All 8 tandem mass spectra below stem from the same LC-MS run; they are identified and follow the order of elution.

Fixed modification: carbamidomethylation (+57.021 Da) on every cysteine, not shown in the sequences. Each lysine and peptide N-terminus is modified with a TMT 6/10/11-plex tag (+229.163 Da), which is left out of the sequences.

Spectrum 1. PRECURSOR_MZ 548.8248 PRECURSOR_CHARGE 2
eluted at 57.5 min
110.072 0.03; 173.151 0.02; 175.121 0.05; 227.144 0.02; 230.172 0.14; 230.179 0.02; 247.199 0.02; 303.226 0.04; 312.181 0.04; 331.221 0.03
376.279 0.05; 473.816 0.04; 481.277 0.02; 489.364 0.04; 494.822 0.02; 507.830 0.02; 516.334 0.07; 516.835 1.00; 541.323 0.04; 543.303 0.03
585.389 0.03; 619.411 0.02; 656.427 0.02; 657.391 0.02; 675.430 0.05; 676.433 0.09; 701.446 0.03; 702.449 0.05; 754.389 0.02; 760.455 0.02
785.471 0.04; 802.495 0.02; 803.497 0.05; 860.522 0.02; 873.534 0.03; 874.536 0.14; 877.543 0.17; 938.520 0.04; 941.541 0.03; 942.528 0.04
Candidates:
  ILEAEHR | strong, 90%
PTMs: only the fixed ones
Error: +10.1 ppm
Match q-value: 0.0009
Protein: Phosphoribosylglycinamide formyltransferase (purN, B8FP04)
Marked peaks:
110.07 → H immonium
175.12 → y_1
230.17 → whole tag
312.18 → y_2
585.39 → b_3
656.43 → b_4
754.39 → y_6
785.47 → b_5

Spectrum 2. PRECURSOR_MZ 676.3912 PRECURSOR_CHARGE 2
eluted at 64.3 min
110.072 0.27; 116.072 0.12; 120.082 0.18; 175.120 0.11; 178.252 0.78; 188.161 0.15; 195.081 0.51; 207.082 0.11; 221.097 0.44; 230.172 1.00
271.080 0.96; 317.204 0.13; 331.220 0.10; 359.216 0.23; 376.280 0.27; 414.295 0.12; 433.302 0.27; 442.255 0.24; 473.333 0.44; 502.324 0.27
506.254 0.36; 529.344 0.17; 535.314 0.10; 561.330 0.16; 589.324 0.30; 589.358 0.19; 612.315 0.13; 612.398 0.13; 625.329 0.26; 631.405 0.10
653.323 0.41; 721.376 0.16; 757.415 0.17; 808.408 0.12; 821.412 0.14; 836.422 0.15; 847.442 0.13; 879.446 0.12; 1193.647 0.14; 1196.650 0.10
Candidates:
  SFQESAPK | strong, 90%
PTMs: only the fixed ones
Error: +9.6 ppm
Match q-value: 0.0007
Protein: Ribonucleoside-diphosphate reductase (Dhaf_0267, B8G0R6)
Marked peaks:
120.08 → F immonium
230.17 → whole tag
317.20 → b_1
376.28 → y_1
473.33 → y_2
631.41 → y_4
721.38 → b_4
808.41 → b_5
879.45 → b_6

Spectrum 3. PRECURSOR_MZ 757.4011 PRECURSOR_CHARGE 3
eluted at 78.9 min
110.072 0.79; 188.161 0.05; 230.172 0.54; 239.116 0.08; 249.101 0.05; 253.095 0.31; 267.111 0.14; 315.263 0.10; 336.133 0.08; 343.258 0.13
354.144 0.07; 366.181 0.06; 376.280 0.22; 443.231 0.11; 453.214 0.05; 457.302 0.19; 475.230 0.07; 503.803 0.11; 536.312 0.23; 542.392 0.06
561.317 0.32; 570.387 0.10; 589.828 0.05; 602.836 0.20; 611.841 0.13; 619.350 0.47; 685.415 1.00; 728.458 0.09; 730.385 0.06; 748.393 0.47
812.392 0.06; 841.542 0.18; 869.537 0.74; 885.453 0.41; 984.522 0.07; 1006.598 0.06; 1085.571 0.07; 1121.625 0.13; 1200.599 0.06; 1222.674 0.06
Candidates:
  LNLDAIHDTVHEM[+15.9949]CK | very strong, 99%
PTMs: oxidation on M13
Error: +9.4 ppm
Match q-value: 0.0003
Protein: Rubrerythrin (Dhaf_4567, B8FWS0)
Marked peaks:
110.07 → H immonium
230.17 → whole tag
239.12 → HE-28 internal
249.10 → HE-18 internal
253.10 → HD internal
267.11 → HE internal
315.26 → a_1
336.13 → HDT-18 internal
343.26 → b_1
354.14 → HDT internal
366.18 → IHD internal
376.28 → y_1
443.23 → y_5-64(2+)
453.21 → HDTV internal
457.30 → b_2
475.23 → y_5(2+)
503.80 → b_7(2+)
536.31 → y_2
542.39 → a_3
561.32 → b_8(2+)
570.39 → b_3
602.84 → b_9-18(2+)
611.84 → b_9(2+)
619.35 → y_3-64
685.42 → b_4
748.39 → y_4-64
812.39 → y_4
841.54 → a_6
869.54 → b_6
885.45 → y_5-64
984.52 → y_6-64
1006.60 → b_7
1085.57 → y_7-64
1121.63 → b_8
1200.60 → y_8-64
1222.67 → b_9

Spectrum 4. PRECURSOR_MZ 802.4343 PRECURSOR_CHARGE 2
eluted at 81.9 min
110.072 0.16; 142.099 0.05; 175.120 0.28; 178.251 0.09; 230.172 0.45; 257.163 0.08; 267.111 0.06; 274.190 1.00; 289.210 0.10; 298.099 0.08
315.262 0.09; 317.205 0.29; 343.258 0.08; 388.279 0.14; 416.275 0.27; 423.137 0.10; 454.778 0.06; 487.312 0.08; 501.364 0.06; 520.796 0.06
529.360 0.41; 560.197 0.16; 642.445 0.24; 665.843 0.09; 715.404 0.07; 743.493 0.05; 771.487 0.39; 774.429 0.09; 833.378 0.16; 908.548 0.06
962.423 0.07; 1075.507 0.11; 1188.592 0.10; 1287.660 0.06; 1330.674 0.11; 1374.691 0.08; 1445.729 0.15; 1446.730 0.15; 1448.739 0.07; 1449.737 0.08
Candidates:
  SVLIEHCFDVR | very strong, 99%
PTMs: only the fixed ones
Error: +9.3 ppm
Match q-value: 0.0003
Protein: CRISPR-associated protein, CT1132 family (Dhaf_3938, B8FSG4)
Marked peaks:
110.07 → H immonium
175.12 → y_1
230.17 → whole tag
257.16 → y_2-17
267.11 → EH internal
274.19 → y_2
289.21 → a_1
298.10 → HC internal
317.21 → b_1
388.28 → a_2
416.28 → b_2
423.14 → CFD internal
454.78 → b_6(2+)
501.36 → a_3
529.36 → b_3
560.20 → HCFD internal
642.45 → b_4
665.84 → b_9(2+)
743.49 → a_5
771.49 → b_5
833.38 → y_6
908.55 → b_6
962.42 → y_7
1075.51 → y_8
1188.59 → y_9
1287.66 → y_10
1330.67 → b_9

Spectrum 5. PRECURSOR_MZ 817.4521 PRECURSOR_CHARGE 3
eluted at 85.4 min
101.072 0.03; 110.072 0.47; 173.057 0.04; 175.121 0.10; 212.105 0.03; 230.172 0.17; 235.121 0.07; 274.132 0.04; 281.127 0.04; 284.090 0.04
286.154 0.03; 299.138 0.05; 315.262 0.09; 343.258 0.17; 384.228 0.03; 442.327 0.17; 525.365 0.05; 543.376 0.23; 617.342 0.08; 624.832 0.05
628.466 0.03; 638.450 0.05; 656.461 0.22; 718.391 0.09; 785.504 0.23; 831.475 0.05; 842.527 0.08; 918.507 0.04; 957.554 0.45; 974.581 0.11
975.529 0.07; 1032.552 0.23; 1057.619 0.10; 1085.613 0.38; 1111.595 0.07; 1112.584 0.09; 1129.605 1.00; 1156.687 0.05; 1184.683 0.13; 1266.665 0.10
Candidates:
  IVTLEGDQVHPGGSLTGGSLQR | very strong, 99%
PTMs: only the fixed ones
Error: +8.8 ppm
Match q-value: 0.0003
Protein: Chromosome partition protein Smc (smc, Q24U48)
Marked peaks:
101.07 → Q immonium
110.07 → H immonium
173.06 → GD internal
175.12 → y_1
212.11 → PGG internal
230.17 → whole tag
235.12 → HP internal
286.15 → y_2-17
299.14 → PGGS internal
315.26 → a_1
343.26 → b_1
442.33 → b_2
525.37 → b_3-18
543.38 → b_3
617.34 → y_6
624.83 → y_13-18(2+)
628.47 → a_4
638.45 → b_4-18
656.46 → b_4
718.39 → y_7
785.50 → b_5
831.48 → y_8
842.53 → b_6
918.51 → y_9
957.55 → b_7
975.53 → y_10
1032.55 → y_11
1057.62 → a_8
1085.61 → b_8
1111.60 → y_12-18
1112.58 → y_12-17
1129.61 → y_12
1156.69 → a_9
1184.68 → b_9
1266.67 → y_13

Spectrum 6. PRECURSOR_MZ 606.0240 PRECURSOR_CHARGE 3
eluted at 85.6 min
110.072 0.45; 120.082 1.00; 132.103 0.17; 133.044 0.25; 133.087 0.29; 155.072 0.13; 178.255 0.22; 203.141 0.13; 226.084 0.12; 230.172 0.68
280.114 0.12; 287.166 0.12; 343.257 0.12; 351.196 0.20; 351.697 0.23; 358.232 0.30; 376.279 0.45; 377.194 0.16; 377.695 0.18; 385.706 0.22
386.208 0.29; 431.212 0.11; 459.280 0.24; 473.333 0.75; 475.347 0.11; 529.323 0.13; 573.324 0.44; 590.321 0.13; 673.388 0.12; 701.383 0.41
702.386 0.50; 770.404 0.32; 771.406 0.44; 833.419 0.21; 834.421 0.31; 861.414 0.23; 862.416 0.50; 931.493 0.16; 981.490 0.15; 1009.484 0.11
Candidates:
  TCVIGNGVVVDPK | strong, 90%
PTMs: only the fixed ones
Error: +9.4 ppm
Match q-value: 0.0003
Protein: Adenylosuccinate synthetase (purA, B8G0I5)
Marked peaks:
133.04 → C(cam) immonium
230.17 → whole tag
376.28 → y_1
473.33 → y_2
590.32 → b_3
931.49 → b_7

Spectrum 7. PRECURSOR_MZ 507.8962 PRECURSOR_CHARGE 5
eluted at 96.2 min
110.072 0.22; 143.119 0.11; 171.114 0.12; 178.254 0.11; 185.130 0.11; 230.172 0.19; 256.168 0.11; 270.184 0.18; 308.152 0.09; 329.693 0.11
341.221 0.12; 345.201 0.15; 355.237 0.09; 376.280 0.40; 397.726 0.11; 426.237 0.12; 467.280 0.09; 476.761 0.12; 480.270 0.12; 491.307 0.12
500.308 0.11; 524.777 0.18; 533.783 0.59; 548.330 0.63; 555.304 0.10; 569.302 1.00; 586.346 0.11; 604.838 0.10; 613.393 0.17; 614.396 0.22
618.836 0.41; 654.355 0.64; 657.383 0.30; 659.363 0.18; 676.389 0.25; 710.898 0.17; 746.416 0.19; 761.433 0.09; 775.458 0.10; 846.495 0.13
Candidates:
  VDAAAHGTNAVAIAVVAVQGDK | very strong, 99%
PTMs: only the fixed ones
Error: +8.8 ppm
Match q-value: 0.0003
Protein: Uncharacterized protein (Dhaf_3720, B8FRH6)
Marked peaks:
110.07 → H immonium
143.12 → AV-28 internal
171.11 → AV internal
185.13 → AI internal
230.17 → whole tag
256.17 → AIA internal
270.18 → AVV internal
329.69 → y_4-18(2+)
341.22 → AVVA internal
355.24 → AVAI internal
376.28 → y_1
397.73 → b_6(2+)
426.24 → b_7(2+)
476.76 → b_8(2+)
491.31 → y_2
524.78 → b_9-18(2+)
533.78 → b_9(2+)
548.33 → y_3
569.30 → b_10(2+)
586.35 → b_4
618.84 → b_11(2+)
654.36 → b_12(2+)
657.38 → b_5
659.36 → y_4-17
676.39 → y_4
710.90 → b_13(2+)
746.42 → b_14(2+)
775.46 → y_5
846.50 → y_6

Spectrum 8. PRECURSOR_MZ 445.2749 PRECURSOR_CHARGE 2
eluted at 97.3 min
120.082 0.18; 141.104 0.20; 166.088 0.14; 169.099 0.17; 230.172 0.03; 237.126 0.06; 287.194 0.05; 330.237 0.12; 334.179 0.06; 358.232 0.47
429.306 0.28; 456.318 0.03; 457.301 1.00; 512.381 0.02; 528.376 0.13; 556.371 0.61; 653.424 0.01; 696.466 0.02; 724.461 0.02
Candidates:
  GAVVPAF | very strong, 99%
PTMs: only the fixed ones
Error: +9.0 ppm
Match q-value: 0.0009
Protein: Lipoprotein (Dhaf_1485, B8FP12)
Marked peaks:
120.08 → F immonium
141.10 → PA-28 internal
166.09 → y_1
169.10 → PA internal
230.17 → whole tag
237.13 → y_2
287.19 → b_1
330.24 → a_2
334.18 → y_3
358.23 → b_2
429.31 → a_3
457.30 → b_3
528.38 → a_4
556.37 → b_4
653.42 → b_5
696.47 → a_6
724.46 → b_6

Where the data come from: This one is from Desulfitobacterium hafniense DCB-2. Conditions of this sample: strain: DCB-2; material: cells; extract: OFF-Gel peptide fraction; fraction: 05. Digestion: trypsin. Instrument and fragmentation method: Orbitrap Fusion Lumos, HCD.